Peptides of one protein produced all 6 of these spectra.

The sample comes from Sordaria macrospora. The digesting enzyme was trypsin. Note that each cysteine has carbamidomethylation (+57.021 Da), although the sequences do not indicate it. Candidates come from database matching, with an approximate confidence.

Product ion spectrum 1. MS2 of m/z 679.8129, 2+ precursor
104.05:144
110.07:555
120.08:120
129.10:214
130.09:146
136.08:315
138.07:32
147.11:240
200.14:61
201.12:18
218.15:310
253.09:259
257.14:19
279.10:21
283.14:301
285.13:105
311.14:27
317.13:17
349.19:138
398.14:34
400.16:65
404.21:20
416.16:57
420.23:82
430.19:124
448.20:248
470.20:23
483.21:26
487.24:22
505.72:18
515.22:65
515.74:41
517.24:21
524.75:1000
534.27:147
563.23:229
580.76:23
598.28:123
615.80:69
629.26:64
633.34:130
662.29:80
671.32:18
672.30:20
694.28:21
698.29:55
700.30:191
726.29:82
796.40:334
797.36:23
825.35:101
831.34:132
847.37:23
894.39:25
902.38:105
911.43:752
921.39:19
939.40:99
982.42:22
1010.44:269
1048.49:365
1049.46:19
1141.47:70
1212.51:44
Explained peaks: y1 = 147.11; y2 = 218.15; y3 = 349.19; y4 = 420.23; y5 = 534.27; y6 = 633.34; y7 = 796.40; y8 = 911.43; y9 = 1048.49; y9^2 = 524.75; y10^2 = 598.28; b2 = 311.14; b3 = 448.20; b5 = 726.29; b6 = 825.35; b7 = 939.40; b7^2 = 470.20; b8 = 1010.44; b8^2 = 505.72; b9 = 1141.47; b10 = 1212.51; y1-H2O = 129.10; y1-NH3 = 130.09; y2-H2O = 200.14; y2-NH3 = 201.12; y5-NH3 = 517.24; y9-H2O^2 = 515.74; b3-H2O = 430.19; b7-H2O = 921.39; a2 = 283.14; a5 = 698.29; a6 = 797.36; int HD = 253.09; int FH-CO = 257.14; int DY = 279.10; int FH = 285.13; int NAM = 317.13; int FHD = 400.16; int HDY = 416.16; int HDYV = 515.22; M immonium = 104.05; H immonium = 110.07; F immonium = 120.08; Y immonium = 136.08
Candidate: YFHDYVNAMAK [secure]

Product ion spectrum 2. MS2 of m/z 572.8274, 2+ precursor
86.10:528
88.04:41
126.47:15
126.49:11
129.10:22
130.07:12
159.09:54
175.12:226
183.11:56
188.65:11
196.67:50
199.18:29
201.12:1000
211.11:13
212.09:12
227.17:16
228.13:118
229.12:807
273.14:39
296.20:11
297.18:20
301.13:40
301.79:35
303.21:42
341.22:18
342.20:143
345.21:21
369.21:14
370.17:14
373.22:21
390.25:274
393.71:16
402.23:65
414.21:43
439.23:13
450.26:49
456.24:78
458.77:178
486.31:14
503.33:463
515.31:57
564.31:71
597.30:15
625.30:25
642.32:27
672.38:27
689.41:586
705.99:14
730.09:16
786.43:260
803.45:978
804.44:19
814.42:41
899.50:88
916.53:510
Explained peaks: y1 = 175.12; y2 = 303.21; y3 = 390.25; y4 = 503.33; y5 = 689.41; y5^2 = 345.21; y6 = 803.45; y6^2 = 402.23; y7 = 916.53; y7^2 = 458.77; y8^2 = 515.31; b2 = 229.12; b3 = 342.20; b4 = 456.24; b5 = 642.32; y3-NH3 = 373.22; y4-NH3 = 486.31; y5-NH3 = 672.38; y6-NH3 = 786.43; y6-NH3^2 = 393.71; y7-NH3 = 899.50; y7-NH3^2 = 450.26; b2-H2O = 211.11; b5-NH3 = 625.30; a1 = 88.04; a2 = 201.12; parent-NH3^2 = 564.31; int LL-CO = 199.18; int LL = 227.17; int LN = 228.13; int NW-CO = 273.14; int NW = 301.13; int LLN = 341.22; int LNW = 414.21; L/I immonium = 86.10; W immonium = 159.09
Candidate: DLLNWLSKR [secure]

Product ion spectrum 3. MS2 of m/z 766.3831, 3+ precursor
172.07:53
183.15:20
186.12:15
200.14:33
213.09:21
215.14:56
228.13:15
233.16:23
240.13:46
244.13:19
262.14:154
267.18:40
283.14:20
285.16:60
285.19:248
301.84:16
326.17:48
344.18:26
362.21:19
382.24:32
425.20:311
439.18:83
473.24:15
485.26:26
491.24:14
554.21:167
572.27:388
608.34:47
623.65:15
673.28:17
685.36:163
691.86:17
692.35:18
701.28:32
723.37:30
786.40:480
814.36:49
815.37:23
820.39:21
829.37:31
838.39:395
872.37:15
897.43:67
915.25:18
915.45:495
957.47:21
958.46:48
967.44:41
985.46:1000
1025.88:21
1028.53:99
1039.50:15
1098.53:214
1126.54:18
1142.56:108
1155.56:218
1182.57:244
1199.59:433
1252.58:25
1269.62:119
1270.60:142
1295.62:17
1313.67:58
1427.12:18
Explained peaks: y2 = 262.14; y3 = 425.20; y4 = 572.27; y5 = 685.36; y6 = 786.40; y7 = 915.45; y8 = 1028.53; y9 = 1142.56; y10 = 1199.59; y16^2 = 958.46; b2 = 186.12; b3 = 285.19; b4 = 382.24; b6 = 608.34; b7 = 723.37; b8 = 838.39; b9 = 985.46; b10 = 1098.53; b11 = 1155.56; b12 = 1269.62; b13^2 = 691.86; y2-H2O = 244.13; y7-H2O = 897.43; y10-NH3 = 1182.57; b3-H2O = 267.18; b8-H2O = 820.39; b9-H2O = 967.44; b12-NH3 = 1252.58; a9 = 957.47; int GN = 172.07; int NL-CO = 200.14; int TL = 215.14; int NL = 228.13; int LGN = 285.16; int TLF = 362.21; int PPED = 439.18; int PPEDD = 554.21; int PPEDDF = 701.28
Candidate: KGVPPEDDFLGNLETLFYDK [secure]

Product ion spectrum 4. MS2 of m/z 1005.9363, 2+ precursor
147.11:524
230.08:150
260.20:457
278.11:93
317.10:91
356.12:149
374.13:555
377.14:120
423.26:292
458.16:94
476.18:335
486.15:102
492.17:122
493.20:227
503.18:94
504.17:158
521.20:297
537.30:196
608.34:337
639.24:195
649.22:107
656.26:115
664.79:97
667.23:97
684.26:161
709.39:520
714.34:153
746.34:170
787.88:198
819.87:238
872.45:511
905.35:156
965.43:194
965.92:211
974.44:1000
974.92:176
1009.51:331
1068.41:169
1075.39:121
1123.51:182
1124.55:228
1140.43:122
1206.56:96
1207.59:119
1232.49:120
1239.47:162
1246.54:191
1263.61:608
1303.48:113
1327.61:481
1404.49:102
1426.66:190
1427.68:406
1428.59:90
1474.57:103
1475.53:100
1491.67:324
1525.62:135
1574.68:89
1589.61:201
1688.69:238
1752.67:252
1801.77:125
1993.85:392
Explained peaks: y1 = 147.11; y2 = 260.20; y3 = 423.26; y4 = 537.30; y5 = 608.34; y6 = 709.39; y7 = 872.45; y8 = 1009.51; y11 = 1327.61; b4 = 374.13; b5 = 521.20; b6 = 684.26; b13 = 1474.57; y11-CH4SO = 1263.61; b4-H2O = 356.12; b5-NH3 = 504.17; b6-NH3 = 667.23; a5 = 493.20; int NDF = 377.14
Candidate: GSNDFYGM[Oxidation]NHYTANYIK [secure]

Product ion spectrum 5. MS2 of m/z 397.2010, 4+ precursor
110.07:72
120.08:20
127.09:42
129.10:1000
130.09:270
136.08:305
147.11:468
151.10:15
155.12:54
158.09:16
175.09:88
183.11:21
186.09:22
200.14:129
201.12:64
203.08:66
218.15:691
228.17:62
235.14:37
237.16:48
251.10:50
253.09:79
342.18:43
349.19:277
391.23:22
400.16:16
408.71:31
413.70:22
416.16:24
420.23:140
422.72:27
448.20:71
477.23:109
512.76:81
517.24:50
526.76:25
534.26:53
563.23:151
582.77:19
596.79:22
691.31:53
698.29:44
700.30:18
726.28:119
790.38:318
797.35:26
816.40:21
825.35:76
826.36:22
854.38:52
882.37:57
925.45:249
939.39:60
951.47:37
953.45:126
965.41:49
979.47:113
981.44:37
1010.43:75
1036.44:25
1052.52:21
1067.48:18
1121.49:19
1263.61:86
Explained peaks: y1 = 147.11; y2 = 218.15; y3 = 349.19; y4 = 420.23; y5 = 534.26; b2 = 228.17; b3 = 391.23; b6 = 790.38; b7 = 953.45; b7^2 = 477.23; b8 = 1052.52; b8^2 = 526.76; y1-H2O = 129.10; y1-NH3 = 130.09; y2-H2O = 200.14; y2-NH3 = 201.12; y5-NH3 = 517.24; a7 = 925.45; int NA-CO = 158.09; int AM-CO = 175.09; int NA = 186.09; int AM = 203.08; int HD = 253.09; int FHD = 400.16; int HDY = 416.16; int YFH = 448.20; int YFHD = 563.23; H immonium = 110.07; F immonium = 120.08; Y immonium = 136.08
Candidate: VKYFHDYVNAMAK [secure]

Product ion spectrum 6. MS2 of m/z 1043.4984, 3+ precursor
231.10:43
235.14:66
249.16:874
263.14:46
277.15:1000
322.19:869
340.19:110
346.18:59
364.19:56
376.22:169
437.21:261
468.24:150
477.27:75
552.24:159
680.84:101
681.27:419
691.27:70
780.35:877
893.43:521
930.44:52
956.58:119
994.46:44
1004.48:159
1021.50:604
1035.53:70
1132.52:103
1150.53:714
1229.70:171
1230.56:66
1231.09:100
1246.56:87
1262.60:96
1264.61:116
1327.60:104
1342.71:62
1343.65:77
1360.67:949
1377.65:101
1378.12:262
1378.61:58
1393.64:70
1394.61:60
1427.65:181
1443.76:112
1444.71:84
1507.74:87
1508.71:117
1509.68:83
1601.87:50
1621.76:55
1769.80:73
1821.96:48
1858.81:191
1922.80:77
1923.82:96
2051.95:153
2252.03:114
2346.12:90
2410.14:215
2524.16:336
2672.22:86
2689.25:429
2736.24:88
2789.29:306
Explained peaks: y2 = 322.19; y3 = 437.21; y4 = 552.24; y6 = 780.35; y7 = 893.43; y8 = 1021.50; y9 = 1150.53; y11 = 1360.67; y11^2 = 680.84; b2 = 277.15; b3 = 376.22; b4 = 477.27; b15 = 1621.76; y9-H2O = 1132.52; y11-NH3 = 1343.65; y24-CH4SO = 2689.25; y24-NH3 = 2736.24; b25-H2O = 2789.29; a2 = 249.16; int TE = 231.10; int YV-CO = 235.14; int YV = 263.14; int PLE = 340.19; int YVT-H2O = 346.18; int YVT = 364.19; int PLEQ = 468.24
Candidate: IYVTENGTSLKGENDM[Oxidation]PLEQIVEDDFR [secure]

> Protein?
beta-glucosidase (SMACR_02293, A0A8S8ZHS7).

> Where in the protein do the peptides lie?
GSNDFYGMNHYTANYIK (298-314), KGVPPEDDFLGNLETLFYDK (317-336), DLLNWLSKR (359-367), IYVTENGTSLKGENDMPLEQIVEDDFR (373-399), VKYFHDYVNAMAK (400-412), YFHDYVNAMAK (402-412).

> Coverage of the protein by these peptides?
86 of 476 residues; coverage 18%.